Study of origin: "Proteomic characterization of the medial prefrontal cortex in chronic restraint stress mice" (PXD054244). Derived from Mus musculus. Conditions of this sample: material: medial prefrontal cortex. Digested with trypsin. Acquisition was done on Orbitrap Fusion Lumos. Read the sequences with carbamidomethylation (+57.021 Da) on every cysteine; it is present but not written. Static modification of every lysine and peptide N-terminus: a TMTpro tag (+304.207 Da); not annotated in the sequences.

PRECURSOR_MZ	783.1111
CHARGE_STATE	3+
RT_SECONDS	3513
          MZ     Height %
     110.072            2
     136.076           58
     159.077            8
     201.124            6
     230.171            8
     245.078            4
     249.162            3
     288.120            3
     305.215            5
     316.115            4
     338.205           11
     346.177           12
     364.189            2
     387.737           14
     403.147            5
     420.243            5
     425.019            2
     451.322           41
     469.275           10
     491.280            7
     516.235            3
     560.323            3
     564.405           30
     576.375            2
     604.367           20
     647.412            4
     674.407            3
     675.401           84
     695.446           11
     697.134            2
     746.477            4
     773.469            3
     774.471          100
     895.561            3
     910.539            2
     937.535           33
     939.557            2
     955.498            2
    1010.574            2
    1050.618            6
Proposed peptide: DALAVYLSAEDISMLK [99%]
Mods: only the fixed ones
Calculated monoisotopic mass: 2346.3002 Da
Precursor mass error: +4.8 ppm
Explained intensity: 85%
Bonds covered: 11 of 15
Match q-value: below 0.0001
Taxon: Mus musculus
Measured neutral mass: 2346.311 Da
Residues whose order the peaks leave open: S8-D11, I12-S13
Explained peaks: imm. Y at 136.076, internal-SA at 159.077, internal-LS at 201.124, internal-ED at 245.078, internal-SAE at 288.120, tag ion at 305.215, internal-AED at 316.115, internal-YLS-H2O at 346.177, internal-YLS at 364.189, internal-SAED at 403.147, b1 at 420.243, y1 at 451.322, b2 at 491.280, y2 at 564.405, a3 at 576.375, b3 at 604.367, b4 at 675.401, y3 at 695.446, a5 at 746.477, b5 at 774.471, y5 at 895.561, b6 at 937.535, b7 at 1050.618